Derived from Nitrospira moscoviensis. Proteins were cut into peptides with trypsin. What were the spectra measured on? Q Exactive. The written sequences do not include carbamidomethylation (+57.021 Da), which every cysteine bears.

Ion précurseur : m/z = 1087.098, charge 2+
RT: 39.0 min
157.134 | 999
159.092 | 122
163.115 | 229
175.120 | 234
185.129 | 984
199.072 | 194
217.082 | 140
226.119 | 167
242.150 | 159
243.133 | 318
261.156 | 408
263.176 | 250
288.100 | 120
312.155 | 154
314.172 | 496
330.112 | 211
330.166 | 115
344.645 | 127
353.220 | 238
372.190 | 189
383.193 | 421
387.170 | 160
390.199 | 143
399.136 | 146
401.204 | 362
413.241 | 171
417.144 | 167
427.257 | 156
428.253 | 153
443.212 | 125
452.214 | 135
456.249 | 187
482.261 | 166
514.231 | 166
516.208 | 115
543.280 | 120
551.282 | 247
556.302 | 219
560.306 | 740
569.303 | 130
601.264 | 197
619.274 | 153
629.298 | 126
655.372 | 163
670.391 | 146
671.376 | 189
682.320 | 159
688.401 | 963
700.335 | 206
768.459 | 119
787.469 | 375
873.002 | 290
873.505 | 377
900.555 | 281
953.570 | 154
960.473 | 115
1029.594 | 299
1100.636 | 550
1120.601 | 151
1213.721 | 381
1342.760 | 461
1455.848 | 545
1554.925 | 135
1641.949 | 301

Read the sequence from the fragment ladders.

A neutral mass of 2172.181 Da follows from the precursor at m/z 1087.098 with charge 2+.

y series, reading in from the C-terminus, initial value water plus a proton (19.018):
y2 261.156: +242.138 = maybe E + L/I, or K + N; order not shown
y3 390.199: +129.043 = E
y5 560.306: +170.107 = maybe A + V, or G + L/I; order not shown
y6 688.401: +128.095 = K
y7 787.469: +99.068 = V
y8 900.555: +113.086 = L/I
y9 1029.594: +129.039 = E
y10 1100.636: +71.042 = A
y11 1213.721: +113.085 = L/I
y12 1342.760: +129.039 = E
y13 1455.848: +113.088 = L/I
y14 1554.925: +99.077 = V
y15 1641.949: +87.024 = S
What is left from the last y ion to MH+: 531.24 = residues left unassigned

b series, reading in from the N-terminus, initial value a proton (1.007):
b2 185.129: +184.122 = maybe A + L/I; order not shown
b3 314.172: +129.043 = E
b4 401.204: +87.032 = S
b6 619.274: +218.070 = maybe A + M(+15.99), or M + S; order not shown
b(n) 960.473: +341.199 = residues left unassigned

Between the cleavages of b 401.204 and y 1641.949, by the precursor mass: 131.04 = M

Result: (184.122 Da)ESMSVLELAELVK(170.107 Da)E(242.138 Da), incomplete where a mass is shown. Leu and Ile weigh the same, so both are written L.

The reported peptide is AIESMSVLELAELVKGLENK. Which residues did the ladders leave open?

184.122 Da is AI, whose residues add up to 184.121.
170.107 Da is GL, whose residues add up to 170.106.
242.138 Da is NK, whose residues add up to 242.138.
The peptide's calculated mass is 2172.171 Da.

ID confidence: 0.99
Ion assignments: 261.156 is y2, 390.199 is y3, 560.306 is y5, 688.401 is y6, 787.469 is y7, 900.555 is y8, 1029.594 is y9, 1100.636 is y10, 1213.721 is y11, 1342.760 is y12, 1455.848 is y13, 1554.925 is y14, 1641.949 is y15, 185.129 is b2, 314.172 is b3, 401.204 is b4, 619.274 is b6, 960.473 is b9, 372.190 is y3-H2O, 543.280 is y5-NH3, 670.391 is y6-H2O, 671.376 is y6-NH3, 383.193 is b4-H2O, 514.231 is b5-H2O, 601.264 is b6-H2O, 700.335 is b7-H2O, 157.134 is a2, 199.072 is internal ES-H2O, 217.082 is internal ES, 243.133 is internal IE, 312.155 is internal IES-H2O, 330.166 is internal IES, 413.241 is internal AELV, 427.257 is internal LELA, 428.253 is internal KGLE, 443.212 is internal ELAE